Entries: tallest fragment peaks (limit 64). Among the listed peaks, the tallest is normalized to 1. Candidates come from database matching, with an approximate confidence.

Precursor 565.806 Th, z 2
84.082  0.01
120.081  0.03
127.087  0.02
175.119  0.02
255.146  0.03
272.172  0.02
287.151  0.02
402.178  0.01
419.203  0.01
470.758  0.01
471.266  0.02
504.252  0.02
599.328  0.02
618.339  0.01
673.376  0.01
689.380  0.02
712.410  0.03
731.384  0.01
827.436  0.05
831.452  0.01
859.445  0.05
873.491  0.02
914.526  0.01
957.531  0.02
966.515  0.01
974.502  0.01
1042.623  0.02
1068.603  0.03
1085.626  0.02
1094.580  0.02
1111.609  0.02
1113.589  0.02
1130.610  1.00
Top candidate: FRDIQAQPR
Estimated confidence: very high
Modified residues: none | Formula: C49H79N17O14 | Explained intensity: 82% | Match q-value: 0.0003
Fragment matches: 120.081: immonium F | 175.119: y1 | 255.146: y2-NH3 | 272.172: y2 | 287.151: b2-NH3 | 402.178: b3-NH3 | 419.203: b3 | 471.266: y4 | 599.328: y5 | 712.410: y6 | 731.384: b6 | 827.436: y7 | 831.452: a7 | 859.445: b7 | 966.515: y8-NH3 | 1130.610: precursor

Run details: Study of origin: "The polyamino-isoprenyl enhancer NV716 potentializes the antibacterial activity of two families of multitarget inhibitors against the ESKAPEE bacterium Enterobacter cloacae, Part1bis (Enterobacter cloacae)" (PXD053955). The biological source of the sample is Enterobacter cloacae. Experimental condition: strain: ATCC 23355; material: cell lysate; extract: streptavidin enrichment of click-labelled proteins. The protease here was trypsin. Data were collected on Q Exactive Plus. Fragments with a clear isotope pattern were recalculated as singly charged ions.